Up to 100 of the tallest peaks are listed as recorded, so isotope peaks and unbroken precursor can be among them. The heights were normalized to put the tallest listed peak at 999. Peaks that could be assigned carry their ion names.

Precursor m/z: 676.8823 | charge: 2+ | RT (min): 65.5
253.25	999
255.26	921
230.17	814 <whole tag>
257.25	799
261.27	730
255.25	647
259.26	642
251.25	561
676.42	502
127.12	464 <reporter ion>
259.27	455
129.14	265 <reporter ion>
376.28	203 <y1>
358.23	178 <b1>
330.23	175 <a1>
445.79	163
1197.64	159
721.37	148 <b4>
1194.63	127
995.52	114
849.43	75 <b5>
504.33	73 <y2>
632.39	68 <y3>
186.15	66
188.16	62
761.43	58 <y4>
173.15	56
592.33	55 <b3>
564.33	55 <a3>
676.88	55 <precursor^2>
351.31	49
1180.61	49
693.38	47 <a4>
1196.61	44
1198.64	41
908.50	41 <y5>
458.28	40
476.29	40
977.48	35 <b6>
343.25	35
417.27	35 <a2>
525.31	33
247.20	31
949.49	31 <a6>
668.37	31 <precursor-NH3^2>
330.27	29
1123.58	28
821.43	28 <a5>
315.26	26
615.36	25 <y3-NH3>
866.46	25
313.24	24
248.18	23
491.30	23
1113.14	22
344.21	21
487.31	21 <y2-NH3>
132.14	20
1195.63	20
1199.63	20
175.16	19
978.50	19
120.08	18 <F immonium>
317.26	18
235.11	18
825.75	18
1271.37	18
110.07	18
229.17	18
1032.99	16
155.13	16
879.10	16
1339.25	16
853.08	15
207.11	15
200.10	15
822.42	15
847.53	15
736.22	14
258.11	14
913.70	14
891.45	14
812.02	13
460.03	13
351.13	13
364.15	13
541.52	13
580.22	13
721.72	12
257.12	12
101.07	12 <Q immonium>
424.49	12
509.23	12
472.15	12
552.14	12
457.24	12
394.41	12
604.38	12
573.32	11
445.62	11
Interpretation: (tmt)-QSFEQQK(tmt)
ID confidence: 90%
Alternatives: -
PTMs: a TMT 6/10/11-plex tag on the N-terminus and a TMT 6/10/11-plex tag on K7 | Elemental formula: C54[13C]8H99N13[15N]2O18 | Precursor mass error: -0.1 ppm | Bonds covered: 6 of 6 | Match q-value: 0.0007 | Source protein: Golgi integral membrane protein 4 (MGAL_10B053528, A0A8B6G398) | Protein's organism: Mytilus galloprovincialis

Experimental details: Material from Mytilus galloprovincialis was analysed. Conditions of this sample: material: oocytes; multiplexed conditions: seawater control, DMSO 1.5 M, ethylene glycol 1.5 M, each cryoprotectant with flash freezing or monitored slow freezing; fraction: 4. Digestion protease: trypsin. MS used: LTQ Orbitrap Elite.